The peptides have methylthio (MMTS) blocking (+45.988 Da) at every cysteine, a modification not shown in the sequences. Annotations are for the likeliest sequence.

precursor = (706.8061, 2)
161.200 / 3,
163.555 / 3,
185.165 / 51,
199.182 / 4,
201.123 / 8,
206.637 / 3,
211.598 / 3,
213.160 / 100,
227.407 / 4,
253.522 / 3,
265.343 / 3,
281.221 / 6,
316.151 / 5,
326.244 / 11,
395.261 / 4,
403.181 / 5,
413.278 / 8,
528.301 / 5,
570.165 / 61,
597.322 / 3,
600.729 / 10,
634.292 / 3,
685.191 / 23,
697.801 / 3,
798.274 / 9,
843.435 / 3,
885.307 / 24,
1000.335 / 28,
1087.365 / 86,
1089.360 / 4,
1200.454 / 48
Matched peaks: 570.165 y4, 685.191 y5 +D, 798.274 y6 +L, 885.307 y7 +S, 1000.335 y8 +D, 1087.365 y9 +S, 1200.454 y10 +I, 600.729 y10^2, 213.160 b2 +VL, 326.244 b3 +I, 413.278 b4 +S, 528.301 b5 +D, 395.261 b4-18, 597.322 b6-18, 185.165 a2, 697.801 precursor-18^2, 201.123 int(IS), 316.151 int(ISD), 403.181 int(ISDS)
Putative peptide: VLISDSLDPCCR
Match probability: 0.99
Mods: only the fixed ones | Elemental formula: C56H97N15O19S4 | Backbone bonds with an ion: 7 of 11 | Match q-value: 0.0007 | Taxon: Homo sapiens | Neutral mass: 1411.598 Da | Residues whose order the peaks leave open: V1-L2, P9-R12

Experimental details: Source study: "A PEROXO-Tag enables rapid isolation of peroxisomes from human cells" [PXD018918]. Sampled organism(s): Homo sapiens. Proteins were proteolysed with trypsin. Note that the instrument was Q Exactive HF-X.